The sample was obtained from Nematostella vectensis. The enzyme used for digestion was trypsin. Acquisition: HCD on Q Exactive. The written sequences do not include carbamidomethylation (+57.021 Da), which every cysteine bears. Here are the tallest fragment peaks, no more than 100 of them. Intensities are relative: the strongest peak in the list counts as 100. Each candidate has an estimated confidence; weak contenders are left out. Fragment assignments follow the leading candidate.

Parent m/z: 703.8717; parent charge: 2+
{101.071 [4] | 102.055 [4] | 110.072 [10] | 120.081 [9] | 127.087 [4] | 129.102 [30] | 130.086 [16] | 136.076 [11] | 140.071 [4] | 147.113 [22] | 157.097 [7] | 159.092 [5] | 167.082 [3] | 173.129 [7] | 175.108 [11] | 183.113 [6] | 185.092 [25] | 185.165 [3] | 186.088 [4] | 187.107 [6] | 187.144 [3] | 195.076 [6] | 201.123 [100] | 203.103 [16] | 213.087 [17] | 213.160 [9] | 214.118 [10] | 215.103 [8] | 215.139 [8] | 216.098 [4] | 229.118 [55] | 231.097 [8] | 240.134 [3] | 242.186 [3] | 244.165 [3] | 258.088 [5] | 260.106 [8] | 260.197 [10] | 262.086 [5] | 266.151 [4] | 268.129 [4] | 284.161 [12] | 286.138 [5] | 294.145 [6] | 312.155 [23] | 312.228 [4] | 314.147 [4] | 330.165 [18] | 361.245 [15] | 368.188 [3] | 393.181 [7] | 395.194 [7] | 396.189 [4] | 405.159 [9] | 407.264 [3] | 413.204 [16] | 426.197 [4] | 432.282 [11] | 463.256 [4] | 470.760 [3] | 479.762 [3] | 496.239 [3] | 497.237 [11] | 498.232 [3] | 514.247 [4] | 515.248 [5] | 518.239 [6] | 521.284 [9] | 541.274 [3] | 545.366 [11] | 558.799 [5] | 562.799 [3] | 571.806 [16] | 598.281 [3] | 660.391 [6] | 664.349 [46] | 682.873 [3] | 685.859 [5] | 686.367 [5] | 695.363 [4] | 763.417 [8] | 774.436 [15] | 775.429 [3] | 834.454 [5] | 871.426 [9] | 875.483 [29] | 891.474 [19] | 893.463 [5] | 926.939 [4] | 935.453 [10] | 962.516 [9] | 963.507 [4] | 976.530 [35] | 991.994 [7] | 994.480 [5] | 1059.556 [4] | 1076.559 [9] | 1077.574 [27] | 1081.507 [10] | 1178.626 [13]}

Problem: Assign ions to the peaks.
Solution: 129.102 = y1-H2O, 130.086 = y1-NH3, 147.113 = y1, 175.108 = int. TT-CO, 185.092 = int. TT-H2O, 187.144 = int. LT-CO, 201.123 = a2, 203.103 = int. TT, 215.139 = int. LT, 216.098 = int. TN, 229.118 = b2, 242.186 = y2-H2O, 260.197 = y2, 312.155 = b3-H2O, 330.165 = b3, 361.245 = y3, 413.204 = b4-H2O, 432.282 = y4, 479.762 = y9-H2O(2+), 514.247 = b5-H2O, 545.366 = y5, 660.391 = y6, 695.363 = p-NH3(2+), 774.436 = y7, 875.483 = y8, 976.530 = y9, 1077.574 = y10, 1178.626 = y11

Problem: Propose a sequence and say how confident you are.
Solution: DLTTTTNDLATIK
P(correct): 0.99

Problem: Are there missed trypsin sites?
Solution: Missed cleavages: none.

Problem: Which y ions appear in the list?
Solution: y1, y2, y3, y4, y5, y6, y7, y8, y9, y10 and y11.